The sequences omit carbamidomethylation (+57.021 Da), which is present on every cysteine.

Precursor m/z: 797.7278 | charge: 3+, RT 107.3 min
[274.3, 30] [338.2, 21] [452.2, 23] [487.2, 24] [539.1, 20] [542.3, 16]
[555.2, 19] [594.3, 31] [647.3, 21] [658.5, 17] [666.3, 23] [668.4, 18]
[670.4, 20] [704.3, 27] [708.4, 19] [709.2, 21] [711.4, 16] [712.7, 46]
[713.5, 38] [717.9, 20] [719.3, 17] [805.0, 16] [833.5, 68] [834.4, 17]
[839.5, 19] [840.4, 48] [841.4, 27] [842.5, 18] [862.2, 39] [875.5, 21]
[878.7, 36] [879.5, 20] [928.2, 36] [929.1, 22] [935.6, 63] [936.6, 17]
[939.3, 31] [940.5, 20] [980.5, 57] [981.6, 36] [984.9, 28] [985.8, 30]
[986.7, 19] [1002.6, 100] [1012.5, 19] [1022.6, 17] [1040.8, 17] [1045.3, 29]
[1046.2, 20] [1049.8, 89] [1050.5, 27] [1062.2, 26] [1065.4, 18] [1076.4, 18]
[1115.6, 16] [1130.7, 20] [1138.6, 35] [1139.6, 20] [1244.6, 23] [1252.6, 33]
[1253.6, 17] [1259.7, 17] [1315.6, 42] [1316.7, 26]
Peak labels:
ion	m/z
y7+	840.4
y8+	939.3
y9+	1076.4
y14++	833.5
b7+	839.5
b9+	1115.6
b10+	1244.6
b11+	1315.6
b11++	658.5
b14++	805.0
b15++	862.2
b16++	935.6
b17++	984.9
b18++	1049.8
b12-H2O++	717.9
b6-H2O+ or y18+++	708.4
y7+ isotope	841.4
y8+ isotope	940.5
b11+ isotope	1316.7
Peptide matches:
  LRPETEIFEEAHVGNFVEM[Oxidation]K, 0.99
PTMs: oxidation on M19; Theoretical neutral mass: 2390.1576 Da; Precursor error: +1.6 ppm; Intensity explained: 35%; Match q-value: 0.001; Source protein: Bifunctional protein GlmU (glmU, Q6MHV9); Location: 327-346; Organism: Bdellovibrio bacteriovorus; Measured neutral mass: 2390.162 Da; Residues whose order the peaks leave open: L1-E6, F8-E9, M19-K20

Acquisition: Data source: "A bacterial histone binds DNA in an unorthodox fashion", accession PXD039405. Sample conditions: organism: Bdellovibrio bacteriovorus; material: cells; extract: sucrose gradient top fraction (soluble cytosolic proteins); method: LTQ Orbitrap Velos, CID, 120 min stepped gradient. The digest was prepared with trypsin. Fragmented using CID. Fragment tolerance: 0.5 m/z.